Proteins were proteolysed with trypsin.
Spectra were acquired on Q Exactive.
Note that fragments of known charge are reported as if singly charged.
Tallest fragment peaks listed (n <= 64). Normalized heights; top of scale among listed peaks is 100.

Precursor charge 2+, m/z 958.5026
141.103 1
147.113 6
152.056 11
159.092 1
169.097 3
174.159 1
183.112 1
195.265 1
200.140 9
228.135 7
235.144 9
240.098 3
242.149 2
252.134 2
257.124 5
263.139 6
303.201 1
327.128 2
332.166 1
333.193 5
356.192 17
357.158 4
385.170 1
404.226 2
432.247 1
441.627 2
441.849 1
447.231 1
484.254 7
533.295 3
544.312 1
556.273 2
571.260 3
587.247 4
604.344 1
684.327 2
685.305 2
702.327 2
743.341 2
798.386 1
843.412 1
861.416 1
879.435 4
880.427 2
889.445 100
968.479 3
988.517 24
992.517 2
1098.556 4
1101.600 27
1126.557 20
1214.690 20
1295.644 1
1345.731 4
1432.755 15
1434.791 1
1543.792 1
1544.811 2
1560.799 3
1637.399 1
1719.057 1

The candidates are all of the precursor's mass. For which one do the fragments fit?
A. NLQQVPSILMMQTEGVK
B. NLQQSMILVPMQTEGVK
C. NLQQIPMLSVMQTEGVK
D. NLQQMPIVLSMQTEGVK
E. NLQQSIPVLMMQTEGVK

B, which is NLQQSMILVPMQTEGVK. Compare the matched b and y ions: 9 for A, 15 for B, 9 for C, 11 for D and 10 for E.

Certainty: 99%
Fragment annotation:
147.113: y1
200.140: a2
228.135: b2
242.149: internal LQ
257.124: internal QQ
303.201: y3
332.166: internal SMI
356.192: b3
357.158: internal PMQ
432.247: y4
484.254: b4
533.295: y5
587.247: internal PMQTE
685.305: b6-NH3
702.327: b6
798.386: b7-NH3
889.445: y8
988.517: y9
1101.600: y10
1214.690: y11
1345.731: y12
1432.755: y13
1543.792: y14-NH3
1560.799: y14